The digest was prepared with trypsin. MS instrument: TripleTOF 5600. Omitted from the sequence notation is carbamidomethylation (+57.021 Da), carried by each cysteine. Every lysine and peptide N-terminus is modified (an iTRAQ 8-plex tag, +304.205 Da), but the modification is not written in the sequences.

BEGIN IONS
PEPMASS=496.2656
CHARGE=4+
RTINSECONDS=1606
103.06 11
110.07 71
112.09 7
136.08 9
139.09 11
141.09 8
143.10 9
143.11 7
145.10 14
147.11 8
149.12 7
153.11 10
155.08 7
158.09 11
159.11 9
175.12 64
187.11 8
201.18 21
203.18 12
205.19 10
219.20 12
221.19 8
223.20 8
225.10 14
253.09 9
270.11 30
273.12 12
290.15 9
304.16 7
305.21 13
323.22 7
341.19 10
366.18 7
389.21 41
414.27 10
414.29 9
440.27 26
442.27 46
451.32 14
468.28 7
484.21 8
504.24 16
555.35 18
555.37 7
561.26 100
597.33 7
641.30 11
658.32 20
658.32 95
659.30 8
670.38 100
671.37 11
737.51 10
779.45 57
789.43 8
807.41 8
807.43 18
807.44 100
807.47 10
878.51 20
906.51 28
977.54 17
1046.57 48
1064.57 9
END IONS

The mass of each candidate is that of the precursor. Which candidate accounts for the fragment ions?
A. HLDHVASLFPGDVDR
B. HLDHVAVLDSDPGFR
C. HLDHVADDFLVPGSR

Option A.

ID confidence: confident
Explained peaks: 175.12 (y1), 290.15 (y2), 389.21 (y3), 504.24 (y4), 561.26 (y5), 658.32 (y6), 442.27 (b1), 555.35 (b2), 670.38 (b3), 807.44 (b4), 906.51 (b5), 977.54 (b6), 1064.57 (b7), 158.09 (y1-NH3), 273.12 (y2-NH3), 641.30 (y6-NH3), 789.43 (b4-H2O), 1046.57 (b7-H2O), 414.27 (a1), 779.45 (a4), 878.51 (a5), 155.08 (internal PG), 225.10 (internal DH-CO), 253.09 (internal DH), 270.11 (internal PGD), 366.18 (internal LDH), 110.07 (imm H), 112.09 (imm R-NH3), 305.21 (whole tag)